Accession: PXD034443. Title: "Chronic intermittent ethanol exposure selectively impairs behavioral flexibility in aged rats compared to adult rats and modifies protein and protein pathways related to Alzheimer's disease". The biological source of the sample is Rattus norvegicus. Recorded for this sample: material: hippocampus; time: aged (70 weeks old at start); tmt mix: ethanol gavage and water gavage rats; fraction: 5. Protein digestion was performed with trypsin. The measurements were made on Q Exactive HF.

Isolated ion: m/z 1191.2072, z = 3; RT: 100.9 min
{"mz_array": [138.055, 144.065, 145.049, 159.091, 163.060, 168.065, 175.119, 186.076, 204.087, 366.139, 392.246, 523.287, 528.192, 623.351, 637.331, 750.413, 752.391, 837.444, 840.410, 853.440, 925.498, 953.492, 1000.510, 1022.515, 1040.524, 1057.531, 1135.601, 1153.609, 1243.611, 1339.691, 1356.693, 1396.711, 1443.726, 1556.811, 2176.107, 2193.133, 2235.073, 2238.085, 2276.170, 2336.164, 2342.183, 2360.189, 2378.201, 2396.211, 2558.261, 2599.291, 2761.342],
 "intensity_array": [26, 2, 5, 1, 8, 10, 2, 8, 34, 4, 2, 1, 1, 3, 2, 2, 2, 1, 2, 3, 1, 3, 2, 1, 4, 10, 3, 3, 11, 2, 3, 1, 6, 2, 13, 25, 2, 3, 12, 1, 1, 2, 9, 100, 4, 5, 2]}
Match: (tmtpro)-SMN(HexNAc2Hex6)ISIWGFTESFLTR
Match confidence: 90%
Modifications: a TMTpro tag on the N-terminus and an N-glycan of composition HexNAc2Hex6 on N3
Molecular formula: C146[13C]7H240N24[15N]2O68S
Calculated mass: 3570.6018 Da
Matched intensity: 77%
Species: Rattus norvegicus
Measured neutral mass: 3570.600 Da
Marked peaks: 138.055 ox HexNAc fragment; 144.065 ox HexNAc fragment; 159.091 imm. W; 168.065 ox HexNAc-2H2O; 175.119 y1; 186.076 ox HexNAc-H2O; 204.087 ox HexNAc; 366.139 ox HexHexNAc; 392.246 b1; 523.287 b2; 528.192 ox Hex2HexNAc; 623.351 y5; 637.331 b3; 750.413 b4; 752.391 y6; 837.444 b5; 853.440 y7; 1000.510 y8; 1057.531 y9; 1243.611 y10; 1356.693 y11; 1443.726 y12; 1556.811 y13; 2193.133 Y0; 2396.211 Y1; 2599.291 Y2; 2761.342 Y3